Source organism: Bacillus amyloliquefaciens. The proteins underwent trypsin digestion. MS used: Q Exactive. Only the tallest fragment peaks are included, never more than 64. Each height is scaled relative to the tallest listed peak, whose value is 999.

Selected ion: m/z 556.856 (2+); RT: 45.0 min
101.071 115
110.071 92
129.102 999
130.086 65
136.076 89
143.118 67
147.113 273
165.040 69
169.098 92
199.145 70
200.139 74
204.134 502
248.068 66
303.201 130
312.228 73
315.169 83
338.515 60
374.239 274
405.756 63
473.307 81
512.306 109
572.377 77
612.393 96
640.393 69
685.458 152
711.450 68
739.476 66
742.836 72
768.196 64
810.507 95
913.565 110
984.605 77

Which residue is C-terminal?
It is lysine (K).

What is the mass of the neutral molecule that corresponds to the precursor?
Evaluating 2 × (m/z − 1.00728) gives 1111.697 Da.

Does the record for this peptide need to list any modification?
No modifications to list.

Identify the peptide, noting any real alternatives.
  KADILVVAVGK (confident, 99%)

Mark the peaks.
129.102,y1-H2O
130.086,y1-NH3
147.113,y1
199.145,VV internal
200.139,b2
204.134,y2
303.201,y3
312.228,LVV internal
315.169,b3
374.239,y4
405.756,b8++
473.307,y5
572.377,y6
640.393,b6
685.458,y7
739.476,b7
810.507,b8
913.565,y9
984.605,y10

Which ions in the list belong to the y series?
y1, y2, y3, y4, y5, y6, y7, y9 and y10.

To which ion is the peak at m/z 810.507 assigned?
Assignment for m/z 810.507: b8, i.e. the first 8 residues (KADILVVA), charge 1+.